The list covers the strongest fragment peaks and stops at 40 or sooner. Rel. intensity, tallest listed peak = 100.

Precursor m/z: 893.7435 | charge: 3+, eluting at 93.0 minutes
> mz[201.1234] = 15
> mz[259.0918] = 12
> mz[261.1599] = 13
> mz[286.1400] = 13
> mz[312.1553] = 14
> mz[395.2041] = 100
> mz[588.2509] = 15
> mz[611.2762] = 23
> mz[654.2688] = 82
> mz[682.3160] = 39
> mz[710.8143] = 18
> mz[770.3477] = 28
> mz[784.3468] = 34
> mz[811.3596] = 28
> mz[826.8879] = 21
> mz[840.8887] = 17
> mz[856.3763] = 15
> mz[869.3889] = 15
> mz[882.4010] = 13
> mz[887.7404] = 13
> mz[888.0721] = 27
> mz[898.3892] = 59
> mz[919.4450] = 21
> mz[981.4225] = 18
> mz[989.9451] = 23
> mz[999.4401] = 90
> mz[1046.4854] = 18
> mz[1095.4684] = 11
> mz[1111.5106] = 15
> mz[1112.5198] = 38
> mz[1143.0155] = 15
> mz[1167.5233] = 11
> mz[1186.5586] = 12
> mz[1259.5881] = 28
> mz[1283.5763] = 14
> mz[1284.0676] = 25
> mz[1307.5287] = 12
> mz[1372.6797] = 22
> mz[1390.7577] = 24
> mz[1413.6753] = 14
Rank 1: LSEEEILENPDLFLTSEATDYGR with a potassium ion in place of a proton (+37.956 Da) (unlocalised) [90%]
Protein: Reticulocalbin-2 (RCN2, Q14257) | Protein positions: 283-305 | Taxon: Homo sapiens | Neutral mass: 2678.209 Da
Annotation:
b2 201.1234
internal EE 259.0918
internal LF 261.1599
b3-H2O 312.1553
y3 395.2041
b5 588.2509
y5 611.2762
y6 682.3160
y7 811.3596
y15-H2O(2+) 840.8887
prec-H2O(3+) 887.7404
prec-NH3(3+) 888.0721
y8 898.3892
b8 981.4225
y17(2+) 989.9451
y9 999.4401
y18(2+) 1046.4854
b9 1095.4684
y10 1112.5198
y11 1259.5881
y22(2+) 1283.5763
y22(2+) 13C 1284.0676
b11 1307.5287
y12 1372.6797

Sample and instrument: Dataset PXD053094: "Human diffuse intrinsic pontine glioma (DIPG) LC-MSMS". The specimen is from Homo sapiens. The sample: material: anti-Flag immunoprecipitate from whole-cell lysate; extract: Flag affinity pull-down, SDS-PAGE gel bands. The sample was digested using trypsin. Spectra were recorded on Q Exactive HF using HCD fragmentation.